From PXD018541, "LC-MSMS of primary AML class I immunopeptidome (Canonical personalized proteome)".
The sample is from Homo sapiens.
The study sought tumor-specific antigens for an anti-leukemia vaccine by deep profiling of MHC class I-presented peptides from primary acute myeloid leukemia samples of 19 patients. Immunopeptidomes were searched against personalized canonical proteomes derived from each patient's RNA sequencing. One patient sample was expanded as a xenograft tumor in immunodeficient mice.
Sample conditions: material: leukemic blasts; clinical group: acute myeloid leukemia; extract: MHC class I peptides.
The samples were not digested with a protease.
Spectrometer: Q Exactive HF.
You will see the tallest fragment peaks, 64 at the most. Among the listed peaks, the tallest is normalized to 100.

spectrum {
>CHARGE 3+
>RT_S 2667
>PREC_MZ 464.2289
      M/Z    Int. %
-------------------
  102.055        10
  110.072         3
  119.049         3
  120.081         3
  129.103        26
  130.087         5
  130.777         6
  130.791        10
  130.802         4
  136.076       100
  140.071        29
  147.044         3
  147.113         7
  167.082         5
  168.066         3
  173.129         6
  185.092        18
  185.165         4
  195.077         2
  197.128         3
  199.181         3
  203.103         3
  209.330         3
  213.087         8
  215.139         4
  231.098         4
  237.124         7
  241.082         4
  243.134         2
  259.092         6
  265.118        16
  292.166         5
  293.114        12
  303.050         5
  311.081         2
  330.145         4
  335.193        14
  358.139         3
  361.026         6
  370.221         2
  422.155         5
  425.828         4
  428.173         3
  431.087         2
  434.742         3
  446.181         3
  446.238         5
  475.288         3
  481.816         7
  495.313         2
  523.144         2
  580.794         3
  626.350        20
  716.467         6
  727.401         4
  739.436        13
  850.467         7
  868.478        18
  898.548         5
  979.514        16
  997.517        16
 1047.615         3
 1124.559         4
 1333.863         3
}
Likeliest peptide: ETYEEIYKSTK [almost certain]
Mods: none
Elemental formula: C62H95N13O23
Explained intensity: 65%
Bond coverage: 7 of 10
Protein match: U6 snRNA-associated Sm-like protein LSm3 (LSM3, P62310)
Residues: 69-79
Organism: Homo sapiens
Measured neutral mass: 1389.665 Da
Peaks accounted for: 136.08 -> Y immonium | 129.10 -> y1-H2O | 626.35 -> y5 | 868.48 -> y7 | 265.12 -> TY internal | 997.52 -> y8 | 979.51 -> y8-H2O | 335.19 -> y3 | 739.44 -> y6 | 293.11 -> YE internal | 102.06 -> a1 | 213.09 -> b2-H2O | 237.12 -> TY-CO internal | 850.47 -> y7-H2O | 147.11 -> y1 | 259.09 -> EE internal | 292.17 -> YK internal | 130.09 -> y1-NH3 | 422.16 -> YEE internal | 231.10 -> b2 | 241.08 -> EE-H2O internal | 215.14 -> EI-CO internal | 580.79 -> y9^2 | 203.10 -> a2 | 434.74 -> y7^2 | 370.22 -> y6^2 | 243.13 -> EI internal